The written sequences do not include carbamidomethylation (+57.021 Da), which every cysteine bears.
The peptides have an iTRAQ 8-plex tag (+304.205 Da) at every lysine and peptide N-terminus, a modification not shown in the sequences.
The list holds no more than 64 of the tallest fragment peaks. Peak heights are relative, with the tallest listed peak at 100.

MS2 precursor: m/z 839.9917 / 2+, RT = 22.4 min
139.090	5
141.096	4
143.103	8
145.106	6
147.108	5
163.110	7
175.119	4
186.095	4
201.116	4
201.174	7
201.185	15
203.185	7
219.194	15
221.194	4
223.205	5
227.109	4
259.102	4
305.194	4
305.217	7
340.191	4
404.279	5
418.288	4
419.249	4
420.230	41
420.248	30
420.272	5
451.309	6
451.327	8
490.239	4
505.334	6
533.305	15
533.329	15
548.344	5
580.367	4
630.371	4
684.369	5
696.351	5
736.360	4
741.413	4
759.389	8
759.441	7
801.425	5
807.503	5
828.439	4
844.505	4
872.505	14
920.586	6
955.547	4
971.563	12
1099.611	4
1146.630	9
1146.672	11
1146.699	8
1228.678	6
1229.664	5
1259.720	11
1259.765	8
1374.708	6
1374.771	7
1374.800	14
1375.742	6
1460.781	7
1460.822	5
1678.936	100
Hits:
1. DLPELVQEK 0.99
PTMs: only the fixed ones
Calculated mass: 1677.9763 Da
Precursor mass error: -4.4 ppm
Bond coverage: 8 of 8
Residues whose order the peaks leave open: none
Peak labels: 533.329 = b2, 872.505 = b5, 971.563 = b6, 1146.672 = y7, 1259.765 = y8, 451.309 = y1, 505.334 = a2, 1228.678 = b8, 920.586 = y5, 807.503 = y4, 741.413 = b4-H2O, 1099.611 = b7, 580.367 = y2, 630.371 = b3

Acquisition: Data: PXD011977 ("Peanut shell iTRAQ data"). organism=Arachis hypogaea. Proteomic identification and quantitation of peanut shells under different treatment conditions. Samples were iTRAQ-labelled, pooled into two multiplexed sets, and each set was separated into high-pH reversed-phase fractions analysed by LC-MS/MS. Experimental condition: run type: fraction series; material: shell; extract: high-pH reversed-phase peptide fraction; itraq channels: mixed treatment conditions. The peptides come from proteins digested with trypsin. The instrument was TripleTOF 5600.